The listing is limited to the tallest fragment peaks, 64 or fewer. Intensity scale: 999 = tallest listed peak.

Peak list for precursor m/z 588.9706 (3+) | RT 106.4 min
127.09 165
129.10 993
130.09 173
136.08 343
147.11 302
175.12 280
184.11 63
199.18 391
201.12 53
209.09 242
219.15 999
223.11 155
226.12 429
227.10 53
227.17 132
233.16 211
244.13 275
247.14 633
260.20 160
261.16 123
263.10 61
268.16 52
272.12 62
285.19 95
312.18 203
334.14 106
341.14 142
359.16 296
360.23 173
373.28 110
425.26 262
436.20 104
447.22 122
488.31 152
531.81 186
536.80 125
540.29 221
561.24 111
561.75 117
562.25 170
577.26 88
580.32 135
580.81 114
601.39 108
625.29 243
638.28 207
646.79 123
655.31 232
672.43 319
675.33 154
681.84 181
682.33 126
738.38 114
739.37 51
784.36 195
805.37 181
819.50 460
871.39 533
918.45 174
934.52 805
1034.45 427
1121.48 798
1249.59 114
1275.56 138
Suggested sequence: [+43.0058]-VFIIKSYSEDDIHR
Chance of being right: 0.99
Also possible: n/a
Elemental formula: C79H121N21O25
Precursor mass error: +3.2 ppm
Intensity explained: 30%
Cleavages seen: 12 of 13
Precursor neutral mass: 1763.890 Da
Residues whose order the peaks leave open: V1-F2
Peak annotations: 175.12 (y1) | 312.18 (y2) | 425.26 (y3) | 540.29 (y4) | 655.31 (y5) | 784.36 (y6) | 871.39 (y7) | 436.20 (y7++) | 1034.45 (y8) | 1121.48 (y9) | 561.24 (y9++) | 625.29 (y10++) | 681.84 (y11++) | 738.38 (y12++) | 638.28 (y5-NH3) | 136.08 (immonium Y) | 561.75 (y9++ isotope)
Likely interfering peptide: DKDFAIDIIK (2+), giving 147.11 (y1) | 244.13 (b2) | 260.20 (y2) | 359.16 (b3) | 373.28 (y3) | 488.31 (y4) | 577.26 (b5) | 601.39 (y5) | 672.43 (y6) | 805.37 (b7) | 819.50 (y7) | 918.45 (b8) | 934.52 (y8)

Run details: The sample comes from Homo sapiens. Sample conditions: strain: LoVo. Digestion: trypsin. Frag. method: HCD.